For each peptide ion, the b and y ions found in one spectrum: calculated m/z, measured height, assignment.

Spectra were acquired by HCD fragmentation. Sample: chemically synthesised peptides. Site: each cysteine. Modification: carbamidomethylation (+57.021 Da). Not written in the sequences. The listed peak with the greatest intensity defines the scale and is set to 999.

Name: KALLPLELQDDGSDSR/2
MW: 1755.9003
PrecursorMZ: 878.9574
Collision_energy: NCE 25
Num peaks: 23
175.119 30 y1+
200.139 40 b2+
262.151 350 y2+
313.223 150 b3+
426.307 999 b4+
521.231 180 y5+
523.360 30 b5+
636.258 120 y6+
636.444 50 b6+
666.307 210 y12++
722.849 130 y13++
751.285 50 y7+
765.487 130 b7+
779.391 30 y14++
814.910 40 y15++
992.428 100 y9+
1006.630 40 b9+
1121.656 60 b10+
1234.555 40 y11+
1236.683 60 b11+
1331.607 759 y12+
1444.691 30 y13+
1495.764 40 b14+

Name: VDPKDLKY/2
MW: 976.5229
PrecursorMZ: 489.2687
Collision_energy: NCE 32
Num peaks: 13
182.081 230 y1+
215.103 200 b2+
310.176 90 y2+
333.695 20 y5++
382.221 999 y6++
423.260 90 y3+
439.735 40 y7++
538.287 120 y4+
555.277 60 b5+
666.382 130 y5+
668.361 30 b6+
763.435 350 y6+
878.462 40 y7+

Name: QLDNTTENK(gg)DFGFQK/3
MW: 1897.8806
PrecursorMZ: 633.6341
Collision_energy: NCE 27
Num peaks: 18
147.113 310 y1+
240.134 140 y4++
242.150 100 b2+
275.171 280 y2+
422.240 100 y3+
479.261 549 y4+
492.251 250 y7++
549.272 240 y8++
626.330 769 y5+
637.286 140 b10++
664.318 310 y10++
714.841 240 y11++
741.357 999 y6+
771.863 140 y12++
829.376 310 y13++
983.495 140 y7+
1097.537 170 y8+
1226.580 140 y9+

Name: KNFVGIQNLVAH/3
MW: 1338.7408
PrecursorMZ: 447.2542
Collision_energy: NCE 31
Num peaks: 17
156.077 999 y1+
220.137 10 y4++
227.114 609 y2+
243.145 50 b2+
326.182 280 y3+
341.188 20 y6++
390.214 80 b3+
394.227 20 b7++
439.266 130 y4+
489.282 80 b4+
507.790 40 b9++
546.303 609 b5+
553.309 300 y5+
659.388 240 b6+
681.368 70 y6+
787.446 40 b7+
901.489 40 b8+

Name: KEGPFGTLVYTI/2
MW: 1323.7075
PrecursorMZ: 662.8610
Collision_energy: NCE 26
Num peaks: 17
132.102 150 y1+
233.150 999 y2+
258.145 10 b2+
315.166 20 b3+
396.213 230 y3+
415.724 30 b8++
465.258 80 b9++
495.281 20 y4+
546.790 90 b10++
559.287 60 b5+
597.314 270 b11++
616.309 20 b6+
717.357 60 b7+
830.441 180 b8+
929.509 669 b9+
1092.572 529 b10+
1193.620 100 b11+

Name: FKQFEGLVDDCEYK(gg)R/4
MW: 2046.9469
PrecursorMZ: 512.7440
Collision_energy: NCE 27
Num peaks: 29
175.119 260 y1+
276.171 130 b2+
290.664 120 y3++
340.674 120 b5++
355.185 50 y4++
369.184 80 b6++
400.177 100 y8+++
404.229 140 b3+
417.257 450 y2+
425.727 80 b7++
435.200 230 y5++
475.261 50 b8++
492.714 310 y6++
532.774 80 b9++
550.227 729 y7++
551.298 110 b4+
580.320 939 y3+
599.761 999 y8++
656.304 170 y9++
680.340 130 b5+
684.814 350 y10++
709.363 549 y4+
737.362 380 b6+
850.446 400 b7+
869.393 230 y5+
949.514 50 b8+
984.420 240 y6+
1099.447 330 y7+
1198.516 40 y8+